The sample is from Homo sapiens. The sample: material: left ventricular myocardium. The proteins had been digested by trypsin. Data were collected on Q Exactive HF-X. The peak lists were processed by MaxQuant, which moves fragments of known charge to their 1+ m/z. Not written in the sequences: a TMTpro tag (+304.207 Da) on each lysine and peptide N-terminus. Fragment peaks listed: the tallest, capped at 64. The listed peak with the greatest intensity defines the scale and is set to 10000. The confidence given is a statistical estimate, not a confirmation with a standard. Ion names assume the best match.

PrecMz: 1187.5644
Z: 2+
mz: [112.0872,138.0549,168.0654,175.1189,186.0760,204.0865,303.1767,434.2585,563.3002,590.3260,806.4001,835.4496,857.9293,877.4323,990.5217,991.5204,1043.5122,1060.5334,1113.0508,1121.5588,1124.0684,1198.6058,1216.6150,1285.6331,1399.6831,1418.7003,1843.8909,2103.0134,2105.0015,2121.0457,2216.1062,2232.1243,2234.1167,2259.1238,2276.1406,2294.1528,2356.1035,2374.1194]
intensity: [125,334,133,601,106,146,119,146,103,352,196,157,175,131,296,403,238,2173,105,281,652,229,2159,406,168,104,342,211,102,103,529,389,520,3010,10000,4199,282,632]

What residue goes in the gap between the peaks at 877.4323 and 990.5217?
They sit 113.0894 apart, and that matches leucine or isoleucine (L/I) (residue mass 113.0841).

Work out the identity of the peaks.
112.0872 = imm(R-17), 175.1189 = y1, 303.1767 = y2, 434.2585 = b1, 563.3002 = b2, 590.3260 = y5, 806.4001 = y7, 877.4323 = y8, 990.5217 = y9, 991.5204 = b6, 1060.5334 = b7-98, 1198.6058 = y11-18, 1216.6150 = y11, 1285.6331 = y12-98, 1399.6831 = y13-98, 2374.1194 = prec

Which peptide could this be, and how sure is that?
EESARNS[Phospho]PELASESVTQR
Match confidence: very high

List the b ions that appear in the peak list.
b1, b2 and b6.